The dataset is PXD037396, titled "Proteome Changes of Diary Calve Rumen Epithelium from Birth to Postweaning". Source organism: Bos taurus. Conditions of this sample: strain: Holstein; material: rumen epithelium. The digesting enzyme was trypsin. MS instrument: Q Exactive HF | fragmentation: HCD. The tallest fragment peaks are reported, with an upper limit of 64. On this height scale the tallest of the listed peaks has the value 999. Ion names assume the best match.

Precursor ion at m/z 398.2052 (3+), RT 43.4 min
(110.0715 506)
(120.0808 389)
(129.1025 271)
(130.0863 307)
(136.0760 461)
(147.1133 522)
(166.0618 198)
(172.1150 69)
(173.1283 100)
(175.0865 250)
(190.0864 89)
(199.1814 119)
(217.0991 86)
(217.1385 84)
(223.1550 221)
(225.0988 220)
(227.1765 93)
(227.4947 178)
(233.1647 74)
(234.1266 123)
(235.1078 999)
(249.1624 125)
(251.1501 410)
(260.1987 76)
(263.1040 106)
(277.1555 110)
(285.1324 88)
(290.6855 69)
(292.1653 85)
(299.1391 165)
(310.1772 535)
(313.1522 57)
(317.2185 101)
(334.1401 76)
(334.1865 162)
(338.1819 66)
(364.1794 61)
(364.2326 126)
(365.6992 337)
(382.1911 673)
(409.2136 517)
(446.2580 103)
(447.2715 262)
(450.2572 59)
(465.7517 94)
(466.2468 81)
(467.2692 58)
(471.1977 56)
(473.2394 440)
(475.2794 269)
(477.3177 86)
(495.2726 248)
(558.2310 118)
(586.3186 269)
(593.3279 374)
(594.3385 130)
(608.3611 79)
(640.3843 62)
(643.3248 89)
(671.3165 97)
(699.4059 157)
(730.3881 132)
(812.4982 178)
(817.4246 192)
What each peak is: 110.0715 -> immonium H, 120.0808 -> immonium F, 129.1025 -> y1-H2O, 130.0863 -> y1-NH3, 147.1133 -> y1, 235.1078 -> a2, 260.1987 -> y2, 263.1040 -> b2, 317.2185 -> y3, 334.1401 -> internal-FEG, 338.1819 -> internal-ISH, 365.6992 -> y6++, 409.2136 -> y7++, 446.2580 -> y4, 465.7517 -> y8++, 471.1977 -> internal-HFEG, 593.3279 -> y5, 730.3881 -> y6, 817.4246 -> y7
Peptide: DFISHFEGLK (very strong)
Mods: none
Elemental formula: C56H81N13O16
Matched intensity: 40%
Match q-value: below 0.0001
Precursor neutral mass: 1191.594 Da
Further peaks fit a co-eluting peptide: MIHILLYYK/3 at m/z 398.56, with 310.1772 -> y2, 382.1911 -> b3, 473.2394 -> y3, 495.2726 -> b4, 608.3611 -> b5, 699.4059 -> y5